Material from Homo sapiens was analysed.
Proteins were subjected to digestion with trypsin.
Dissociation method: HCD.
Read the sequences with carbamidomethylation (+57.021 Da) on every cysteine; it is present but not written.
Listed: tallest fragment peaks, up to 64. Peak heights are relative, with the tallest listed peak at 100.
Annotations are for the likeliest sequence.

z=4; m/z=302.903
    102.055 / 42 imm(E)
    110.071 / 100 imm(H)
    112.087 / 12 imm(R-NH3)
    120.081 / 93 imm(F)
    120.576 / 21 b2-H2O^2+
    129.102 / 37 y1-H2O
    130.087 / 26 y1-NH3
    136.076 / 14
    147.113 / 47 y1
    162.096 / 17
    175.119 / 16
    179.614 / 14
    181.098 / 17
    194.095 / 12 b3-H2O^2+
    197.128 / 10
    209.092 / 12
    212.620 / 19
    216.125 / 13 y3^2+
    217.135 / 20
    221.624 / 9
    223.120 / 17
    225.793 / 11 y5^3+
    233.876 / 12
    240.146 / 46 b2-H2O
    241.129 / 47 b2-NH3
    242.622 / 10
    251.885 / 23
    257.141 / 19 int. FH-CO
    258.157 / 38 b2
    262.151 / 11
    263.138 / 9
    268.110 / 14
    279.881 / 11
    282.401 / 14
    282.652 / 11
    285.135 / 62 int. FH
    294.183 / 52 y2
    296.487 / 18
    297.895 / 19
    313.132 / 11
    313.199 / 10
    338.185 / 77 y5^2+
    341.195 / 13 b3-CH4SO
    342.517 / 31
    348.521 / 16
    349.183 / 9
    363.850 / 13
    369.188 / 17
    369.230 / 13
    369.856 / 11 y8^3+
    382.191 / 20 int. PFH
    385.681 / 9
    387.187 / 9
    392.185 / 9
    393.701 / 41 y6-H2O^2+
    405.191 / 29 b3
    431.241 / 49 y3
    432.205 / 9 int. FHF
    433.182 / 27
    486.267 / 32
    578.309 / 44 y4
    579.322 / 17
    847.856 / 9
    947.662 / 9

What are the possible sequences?
TRM(+15.99)EPFHFK
Assignment confidence: 99%

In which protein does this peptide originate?
Plasma protease C1 inhibitor (SERPING1, P05155), residues 308 to 316.

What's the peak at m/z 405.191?
Assignment for m/z 405.191: b3, i.e. the first 3 residues (TRM), charge 1+.

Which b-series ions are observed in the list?
b2 and b3.